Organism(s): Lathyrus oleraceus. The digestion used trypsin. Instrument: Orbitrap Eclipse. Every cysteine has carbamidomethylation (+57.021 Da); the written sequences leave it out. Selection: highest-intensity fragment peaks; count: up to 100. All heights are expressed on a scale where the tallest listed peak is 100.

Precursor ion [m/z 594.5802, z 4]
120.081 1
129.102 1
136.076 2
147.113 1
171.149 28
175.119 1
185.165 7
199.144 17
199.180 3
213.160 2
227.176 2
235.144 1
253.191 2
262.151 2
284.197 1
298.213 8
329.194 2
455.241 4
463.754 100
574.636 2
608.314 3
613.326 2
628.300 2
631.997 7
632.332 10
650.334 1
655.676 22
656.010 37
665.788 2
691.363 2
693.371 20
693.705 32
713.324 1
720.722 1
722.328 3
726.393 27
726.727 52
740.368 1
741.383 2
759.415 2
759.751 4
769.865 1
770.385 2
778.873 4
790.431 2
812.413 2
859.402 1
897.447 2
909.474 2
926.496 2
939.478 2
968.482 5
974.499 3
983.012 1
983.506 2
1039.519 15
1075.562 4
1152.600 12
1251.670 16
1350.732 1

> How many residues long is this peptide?
22 amino acid residues.

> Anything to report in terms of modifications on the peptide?
No, none.

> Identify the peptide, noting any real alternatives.
VVVIAATNRPEALDPALCRPGR, probability 99%

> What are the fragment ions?
175.119 y1 | 329.194 y3 | 926.496 y8 | 463.754 y8²⁺ | 613.326 y11²⁺ | 574.636 y15³⁺ | 608.314 y16³⁺ | 631.997 y17³⁺ | 983.012 y18²⁺ | 655.676 y18³⁺ | 693.371 y19³⁺ | 726.393 y20³⁺ | 759.415 y21³⁺ | 199.144 b2 | 298.213 b3 | 628.300 y5-NH3 | 741.383 y6-NH3 | 812.413 y7-NH3 | 909.474 y8-NH3 | 455.241 y8-NH3²⁺ | 974.499 y18-NH3²⁺ | 171.149 a2 | 185.165 int. VI-CO | 213.160 int. VI | 284.197 int. VIA | 632.332 y17³⁺ M+1 | 656.010 y18³⁺ M+1 | 693.705 y19³⁺ M+1 | 726.727 y20³⁺ M+1 | 759.751 y21³⁺ M+1 | 983.506 y18²⁺ M+1

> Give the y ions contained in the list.
y1, y3, y8, y11, y15, y16, y17, y18, y19, y20 and y21.

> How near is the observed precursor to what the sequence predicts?
Calculated m/z: 594.5799; error: +0.6 ppm.

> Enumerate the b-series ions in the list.
b2 and b3.